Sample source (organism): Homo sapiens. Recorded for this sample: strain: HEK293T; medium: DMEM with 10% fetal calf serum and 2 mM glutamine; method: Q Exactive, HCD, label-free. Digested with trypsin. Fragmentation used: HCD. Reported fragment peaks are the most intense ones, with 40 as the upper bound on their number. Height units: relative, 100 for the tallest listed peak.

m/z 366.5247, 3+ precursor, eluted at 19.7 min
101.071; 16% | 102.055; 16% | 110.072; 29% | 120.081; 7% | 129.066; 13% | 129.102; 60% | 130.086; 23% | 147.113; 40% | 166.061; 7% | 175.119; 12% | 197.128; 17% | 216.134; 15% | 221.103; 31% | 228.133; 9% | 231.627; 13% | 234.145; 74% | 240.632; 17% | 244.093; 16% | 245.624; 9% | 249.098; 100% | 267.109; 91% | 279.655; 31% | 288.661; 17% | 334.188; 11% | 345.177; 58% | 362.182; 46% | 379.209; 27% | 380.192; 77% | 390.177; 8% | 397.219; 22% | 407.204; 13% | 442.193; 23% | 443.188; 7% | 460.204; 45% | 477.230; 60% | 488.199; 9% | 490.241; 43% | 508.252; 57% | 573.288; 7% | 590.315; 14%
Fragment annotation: 101.071 (immonium Q); 102.055 (a1); 110.072 (immonium H); 129.102 (y1-H2O); 130.086 (y1-NH3); 147.113 (y1); 216.134 (y2-H2O); 228.133 (internal-LN); 234.145 (y2); 244.093 (internal-NE); 245.624 (b4-H2O^2); 249.098 (b2-H2O); 267.109 (b2); 345.177 (y3-H2O); 362.182 (b3-H2O); 379.209 (internal-HIQ); 380.192 (b3); 460.204 (y4-NH3); 477.230 (y4); 490.241 (b4-H2O); 508.252 (b4); 573.288 (y5-NH3); 590.315 (y5)
Rank 1: EHIQLNESK
Certainty: 0.99
Modified residues: none; Molecular formula: C46H76N14O17; Neutral mass: 1096.552 Da; Order taken from the database: E1-H2, N6-E7